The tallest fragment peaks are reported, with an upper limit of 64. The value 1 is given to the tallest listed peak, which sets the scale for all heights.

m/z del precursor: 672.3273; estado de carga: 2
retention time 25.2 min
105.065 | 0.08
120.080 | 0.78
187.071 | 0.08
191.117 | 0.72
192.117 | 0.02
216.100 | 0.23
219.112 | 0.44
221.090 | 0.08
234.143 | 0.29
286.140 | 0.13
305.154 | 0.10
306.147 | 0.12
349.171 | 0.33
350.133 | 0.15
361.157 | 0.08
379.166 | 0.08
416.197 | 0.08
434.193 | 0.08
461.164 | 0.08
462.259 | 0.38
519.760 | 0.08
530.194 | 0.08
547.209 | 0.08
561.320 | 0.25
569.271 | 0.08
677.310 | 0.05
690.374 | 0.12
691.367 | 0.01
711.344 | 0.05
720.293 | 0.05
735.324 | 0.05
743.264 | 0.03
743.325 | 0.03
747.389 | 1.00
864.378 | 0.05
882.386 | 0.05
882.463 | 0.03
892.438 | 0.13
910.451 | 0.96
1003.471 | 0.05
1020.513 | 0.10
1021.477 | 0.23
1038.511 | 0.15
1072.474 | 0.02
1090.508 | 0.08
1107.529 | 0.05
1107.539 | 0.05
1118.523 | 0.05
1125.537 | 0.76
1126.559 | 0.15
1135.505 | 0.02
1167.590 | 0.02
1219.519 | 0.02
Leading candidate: AFSQYGEVIDSK (confidence 0.85); alternatively AFSQYGEIVDSK (confidence 0.10)
Different peptides fit this precursor.
PTMs: none; Molecular formula: C60H90N14O21; Calculated mass: 1342.6405 Da; Backbone bonds with an ion: 9 of 11; Protein: Glycine-rich RNA-binding, abscisic acid-inducible protein-like (LOC101506557, A0A1S2YNE3); Location: 27-38; Protein's organism: Cicer arietinum; Observed mass: 1342.640 Da; Order not shown by the fragments: A1-F2, S11-K12
Labelled peaks under the best match:
120.080 immonium F
187.071 int. GE
191.117 a2
216.100 int. SQ
219.112 b2
221.090 int. YG
234.143 y2
286.140 int. GEV
306.147 b3
349.171 y3
350.133 int. YGE
416.197 b4-H2O
462.259 y4
519.760 y9^2
561.320 y5
690.374 y6
747.389 y7
864.378 b8-H2O
882.386 b8
892.438 y8-H2O
910.451 y8
1020.513 y9-H2O
1021.477 y9-NH3
1038.511 y9
1107.529 y10-H2O
1125.537 y10

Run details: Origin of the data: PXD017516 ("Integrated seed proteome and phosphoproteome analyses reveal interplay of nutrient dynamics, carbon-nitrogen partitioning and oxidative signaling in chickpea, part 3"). Species of origin: Cicer arietinum. The proteins underwent trypsin digestion. The peptides were measured on TripleTOF 6600.